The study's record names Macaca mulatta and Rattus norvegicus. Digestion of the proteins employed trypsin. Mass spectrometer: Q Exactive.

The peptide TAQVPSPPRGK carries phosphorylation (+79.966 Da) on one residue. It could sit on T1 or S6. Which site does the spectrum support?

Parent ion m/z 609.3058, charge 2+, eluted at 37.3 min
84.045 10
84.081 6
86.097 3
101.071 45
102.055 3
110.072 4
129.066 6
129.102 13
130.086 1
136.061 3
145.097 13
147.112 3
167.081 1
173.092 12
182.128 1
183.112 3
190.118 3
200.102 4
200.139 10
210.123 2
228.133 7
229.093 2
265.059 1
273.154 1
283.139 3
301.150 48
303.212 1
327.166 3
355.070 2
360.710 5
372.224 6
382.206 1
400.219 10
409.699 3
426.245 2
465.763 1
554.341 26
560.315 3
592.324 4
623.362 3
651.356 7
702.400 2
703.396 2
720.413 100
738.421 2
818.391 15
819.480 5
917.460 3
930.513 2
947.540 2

The answer is S6, corresponding to TAQVPS(ph)PPRGK. It is S6, and not T1, that fits b2 at 173.092, b3 at 301.150 and y7 at 818.391.

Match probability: 99%
Assigned peaks:
| m/z | ion |
|---|---|
| 84.045 | Imm-Q-NH3 |
| 84.081 | Imm-K-NH3 |
| 101.071 | Imm-Q |
| 129.102 | y1-H2O |
| 130.086 | y1-NH3 |
| 145.097 | a2 |
| 147.112 | y1 |
| 173.092 | b2 |
| 200.102 | internal-AQ |
| 200.139 | internal-QV-CO |
| 228.133 | internal-QV |
| 265.059 | internal-PS(ph) |
| 273.154 | a3 |
| 283.139 | b3-H2O |
| 301.150 | b3 |
| 360.710 | y7-H3PO4++ |
| 372.224 | a4 |
| 382.206 | b4-H2O |
| 400.219 | b4 |
| 409.699 | y7++ |
| 554.341 | y5 |
| 560.315 | precursor-H3PO4++ |
| 623.362 | y6-H3PO4 |
| 720.413 | y7-H3PO4 |
| 818.391 | y7 |
| 819.480 | y8-H3PO4 |
| 917.460 | y8 |
| 947.540 | y9-H3PO4 |